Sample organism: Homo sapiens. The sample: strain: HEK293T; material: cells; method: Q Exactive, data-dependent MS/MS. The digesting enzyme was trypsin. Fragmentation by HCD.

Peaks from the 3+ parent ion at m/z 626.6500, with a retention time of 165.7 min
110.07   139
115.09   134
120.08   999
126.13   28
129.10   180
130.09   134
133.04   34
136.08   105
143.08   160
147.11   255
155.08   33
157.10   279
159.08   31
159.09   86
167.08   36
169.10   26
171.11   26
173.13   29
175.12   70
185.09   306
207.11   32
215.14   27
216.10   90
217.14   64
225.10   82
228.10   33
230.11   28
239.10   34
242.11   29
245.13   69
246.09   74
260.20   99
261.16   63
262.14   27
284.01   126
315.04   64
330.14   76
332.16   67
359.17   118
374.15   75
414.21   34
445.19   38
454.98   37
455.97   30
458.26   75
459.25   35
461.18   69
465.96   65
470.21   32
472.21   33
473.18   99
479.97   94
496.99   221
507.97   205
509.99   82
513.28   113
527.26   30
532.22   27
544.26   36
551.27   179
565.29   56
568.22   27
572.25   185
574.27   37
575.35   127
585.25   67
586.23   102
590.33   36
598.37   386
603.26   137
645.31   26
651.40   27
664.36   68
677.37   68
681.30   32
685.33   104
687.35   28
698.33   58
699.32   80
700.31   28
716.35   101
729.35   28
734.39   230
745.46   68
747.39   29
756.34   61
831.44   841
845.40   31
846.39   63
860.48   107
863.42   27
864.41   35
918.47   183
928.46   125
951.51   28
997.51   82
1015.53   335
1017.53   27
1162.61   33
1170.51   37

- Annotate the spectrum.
  120.08 → immonium F
831.44 → y8
1015.53 → y10
185.09 → internal PS
157.10 → internal PS-28
147.11 → y1
734.39 → y7
572.25 → internal PGSC[Carbamidomethyl]AV
918.47 → y9
129.10 → y1-18
143.08 → b2
603.26 → b6
130.09 → y1-17
115.09 → a2
359.17 → internal NMI
586.23 → b6-17
716.35 → b7
260.20 → y2
473.18 → internal PGSC[Carbamidomethyl]A
216.10 → internal SQ
997.51 → y10-18
699.32 → b7-17
330.14 → internal SQN
374.15 → internal QNM
246.09 → internal NM
245.13 → internal FP
461.18 → internal SQNM
677.37 → y6
585.25 → b6-18
332.16 → internal FPS
217.14 → internal FP-28
846.39 → b8-17
261.16 → internal IF
698.33 → b7-18
167.08 → internal PS-18
590.33 → y5
133.04 → immonium C(cam)
472.21 → b5
155.08 → internal PG
845.40 → b8-18
159.08 → internal AS
242.11 → internal SPG
230.11 → b3
863.42 → b8
171.11 → internal AV

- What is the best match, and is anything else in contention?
  #1 AASQNMIFPSPGSC[Carbamidomethyl]AVLK, almost certain

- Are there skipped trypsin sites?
  Count: 0.